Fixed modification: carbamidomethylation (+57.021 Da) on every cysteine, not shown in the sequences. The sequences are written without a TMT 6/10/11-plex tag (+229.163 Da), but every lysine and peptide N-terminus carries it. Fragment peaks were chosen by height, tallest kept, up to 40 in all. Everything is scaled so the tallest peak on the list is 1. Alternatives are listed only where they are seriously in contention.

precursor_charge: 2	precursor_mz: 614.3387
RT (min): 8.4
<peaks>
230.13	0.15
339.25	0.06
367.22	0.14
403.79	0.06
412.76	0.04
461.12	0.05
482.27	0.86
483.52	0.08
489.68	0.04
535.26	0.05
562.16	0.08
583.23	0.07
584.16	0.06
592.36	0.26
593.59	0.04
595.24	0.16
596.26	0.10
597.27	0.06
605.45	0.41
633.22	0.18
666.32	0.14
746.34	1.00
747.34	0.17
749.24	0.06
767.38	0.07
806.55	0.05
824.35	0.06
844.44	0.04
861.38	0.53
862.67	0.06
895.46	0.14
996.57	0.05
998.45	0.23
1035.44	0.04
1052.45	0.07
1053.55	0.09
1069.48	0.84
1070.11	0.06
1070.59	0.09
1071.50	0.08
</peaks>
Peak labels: 339.25 [a1], 367.22 [b1], 461.12 [y5], 482.27 [b2], 562.16 [y6], 595.24 [b3], 605.45 [prec-18^2], 633.22 [y7], 666.32 [b4], 746.34 [y8], 747.34 [y8 13C], 767.38 [b5], 824.35 [b6], 844.44 [y9-17], 861.38 [y9], 895.46 [b7], 996.57 [b8], 1035.44 [b9-18], 1053.55 [b9]
Call: HDIATGATGR (0.99)
Modifications: only the fixed ones; Precursor error: +4.7 ppm; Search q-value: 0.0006; Species: Escherichia coli; Neutral mass: 1226.663 Da

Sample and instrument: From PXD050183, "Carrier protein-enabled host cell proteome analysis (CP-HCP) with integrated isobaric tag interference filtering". Source organism: Escherichia coli. Experimental condition: strain: DH5-alpha; material: cell lysate digest; medium: LB broth. Protein digestion was performed with trypsin. Which instrument and fragmentation? Orbitrap Fusion and CID. Expect fragment mass errors of up to 0.5 m/z.